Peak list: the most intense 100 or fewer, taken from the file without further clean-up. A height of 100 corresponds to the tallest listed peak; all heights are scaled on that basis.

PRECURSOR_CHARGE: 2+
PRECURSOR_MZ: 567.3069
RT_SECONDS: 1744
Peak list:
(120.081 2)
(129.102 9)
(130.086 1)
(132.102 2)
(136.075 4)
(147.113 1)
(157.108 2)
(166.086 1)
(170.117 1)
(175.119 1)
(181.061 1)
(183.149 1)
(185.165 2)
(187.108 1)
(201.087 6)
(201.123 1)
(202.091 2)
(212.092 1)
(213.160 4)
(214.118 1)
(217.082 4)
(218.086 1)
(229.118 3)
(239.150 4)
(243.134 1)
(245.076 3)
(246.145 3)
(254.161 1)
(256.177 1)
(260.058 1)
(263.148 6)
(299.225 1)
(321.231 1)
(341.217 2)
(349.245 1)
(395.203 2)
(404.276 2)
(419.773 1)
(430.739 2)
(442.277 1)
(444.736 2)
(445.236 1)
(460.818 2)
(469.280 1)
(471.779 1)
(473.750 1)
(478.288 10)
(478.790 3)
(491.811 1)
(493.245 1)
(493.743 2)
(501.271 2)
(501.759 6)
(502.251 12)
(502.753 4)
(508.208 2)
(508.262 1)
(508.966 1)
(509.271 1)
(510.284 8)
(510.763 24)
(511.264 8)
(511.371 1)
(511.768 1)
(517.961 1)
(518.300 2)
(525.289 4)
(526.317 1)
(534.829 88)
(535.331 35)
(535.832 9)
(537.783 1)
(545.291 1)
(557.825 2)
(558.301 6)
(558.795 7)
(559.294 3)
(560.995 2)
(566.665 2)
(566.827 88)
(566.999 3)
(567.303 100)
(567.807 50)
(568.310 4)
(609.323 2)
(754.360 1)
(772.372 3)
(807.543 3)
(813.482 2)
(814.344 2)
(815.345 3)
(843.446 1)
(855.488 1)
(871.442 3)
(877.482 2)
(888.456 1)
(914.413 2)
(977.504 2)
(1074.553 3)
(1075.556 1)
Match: RPRDYTVNL [99%]
PTMs: none | Molecular formula: C49H80N16O15 | Theoretical neutral mass: 1132.5989 Da | Error: +0.3 ppm | Share of listed intensity explained: 34% | Backbone bonds with an ion: 6 of 8 | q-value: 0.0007 | Source protein: Mediator of RNA polymerase II transcription subunit 26 (MED26, O95402) | Residues: 398-406 | Species: Homo sapiens
Fragment matches: {"132.102": "y1", "246.145": "y2", "609.323": "y5", "977.504": "y8", "254.161": "b2", "525.289": "b4", "263.148": "b4++", "395.203": "b6++", "444.736": "b7++", "501.759": "b8++", "229.118": "y2-NH3", "508.262": "b4-NH3", "772.372": "b6-NH3", "871.442": "b7-NH3", "493.245": "b8-NH3++", "558.301": "precursor-H2O++", "558.795": "precursor-NH3++", "567.303": "precursor++", "136.075": "Imm-Y", "445.236": "b7++ isotope", "559.294": "precursor-NH3++ isotope", "567.807": "precursor++ isotope", "568.310": "precursor++ 2nd isotope"}

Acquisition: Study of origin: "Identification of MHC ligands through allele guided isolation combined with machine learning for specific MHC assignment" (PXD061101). The sample was obtained from Homo sapiens. Sample conditions: strain: LP-1; material: cell line MHC class I immunopeptides; extract: 50% acetonitrile C18 elution. A protease was not used on the sample before the peptides were measured. MS/MS on Q Exactive, fragmentation by HCD.